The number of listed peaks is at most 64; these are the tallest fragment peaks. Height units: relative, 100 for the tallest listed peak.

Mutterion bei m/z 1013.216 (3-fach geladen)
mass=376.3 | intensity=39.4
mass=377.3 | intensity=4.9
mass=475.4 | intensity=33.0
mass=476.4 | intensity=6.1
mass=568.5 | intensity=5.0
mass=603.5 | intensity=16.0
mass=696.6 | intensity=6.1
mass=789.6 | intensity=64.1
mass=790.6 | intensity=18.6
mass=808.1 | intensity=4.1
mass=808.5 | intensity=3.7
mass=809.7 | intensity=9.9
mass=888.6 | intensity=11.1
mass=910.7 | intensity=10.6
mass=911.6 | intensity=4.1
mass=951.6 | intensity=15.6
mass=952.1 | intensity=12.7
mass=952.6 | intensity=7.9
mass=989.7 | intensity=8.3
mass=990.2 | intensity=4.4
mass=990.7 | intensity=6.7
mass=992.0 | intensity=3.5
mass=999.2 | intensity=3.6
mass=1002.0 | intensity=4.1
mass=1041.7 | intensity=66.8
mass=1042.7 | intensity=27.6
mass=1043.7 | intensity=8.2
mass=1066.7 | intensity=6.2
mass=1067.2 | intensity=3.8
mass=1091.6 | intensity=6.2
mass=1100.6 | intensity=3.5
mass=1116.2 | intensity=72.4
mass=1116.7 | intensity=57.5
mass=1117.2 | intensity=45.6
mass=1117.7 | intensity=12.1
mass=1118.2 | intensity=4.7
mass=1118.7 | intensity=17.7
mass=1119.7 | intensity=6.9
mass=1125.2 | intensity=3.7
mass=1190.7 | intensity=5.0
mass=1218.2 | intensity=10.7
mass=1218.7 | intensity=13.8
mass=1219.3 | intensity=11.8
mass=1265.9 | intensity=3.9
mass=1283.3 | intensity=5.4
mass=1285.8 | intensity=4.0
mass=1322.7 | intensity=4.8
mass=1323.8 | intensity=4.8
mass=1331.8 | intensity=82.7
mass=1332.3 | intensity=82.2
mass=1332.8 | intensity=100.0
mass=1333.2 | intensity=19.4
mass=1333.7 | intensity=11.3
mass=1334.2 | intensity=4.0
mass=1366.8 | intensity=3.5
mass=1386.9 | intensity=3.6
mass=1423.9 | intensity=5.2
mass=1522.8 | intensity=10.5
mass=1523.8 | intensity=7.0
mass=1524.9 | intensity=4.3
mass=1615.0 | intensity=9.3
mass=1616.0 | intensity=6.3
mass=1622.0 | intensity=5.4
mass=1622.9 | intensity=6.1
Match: [TMT6plex]-QPIQITMPFTDIGTFETVWQVK[TMT6plex] - 0.99
Molecular formula: C136[13C]8H223N29[15N]2O38S | Theoretical neutral mass: 3036.6400 Da | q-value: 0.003 | Protein's organism: Mus musculus | Precursor neutral mass: 3036.626 Da | Order not shown by the fragments: Q1-I3, P8-F9, D11-I12
Marked peaks:
  1331.8 b21++
  1116.2 b18-H2O++
  1041.7 b7+
  789.6 y4+
  376.3 y1+
  475.4 y2+
  1042.7 b7+ 13C
  790.6 y4+ 13C
  1118.7 y7+
  603.5 y3+
  951.6 b15-H2O++
  888.6 y5+
  1218.2 b19++
  910.7 b6+
  809.7 b5+
  1615.0 b12+
  989.7 y6+
  1119.7 y7+ 13C
  1616.0 b12+ 13C
  1066.7 b17-H2O++
  476.4 y2+ 13C
  696.6 b4+
  1283.3 y20-H2O++
  1423.9 y10+
  568.5 b3+
  377.3 y1+ 13C
  1322.7 b21-H2O++
  990.2 y15-H2O++
  808.1 b12++
  911.6 b6+ 13C
  1285.8 b9+
  1265.9 y8+
  1125.2 b18++
  999.2 y15++
  1386.9 b10+
  1100.6 y7-H2O+
  1366.8 y9+

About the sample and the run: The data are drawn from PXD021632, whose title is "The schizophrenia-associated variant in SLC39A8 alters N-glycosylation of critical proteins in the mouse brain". The biological source of the sample is Mus musculus. Sample details: material: cerebral cortex; time: adult; extract: N-glycopeptides (HILIC and multi-lectin enrichment, PNGase F deglycosylated); fraction: 15. Enzyme used for proteolysis: trypsin. Instrument and fragmentation method: Orbitrap Fusion Lumos, CID. Low-resolution MS/MS; allow 0.5 m/z on fragment masses.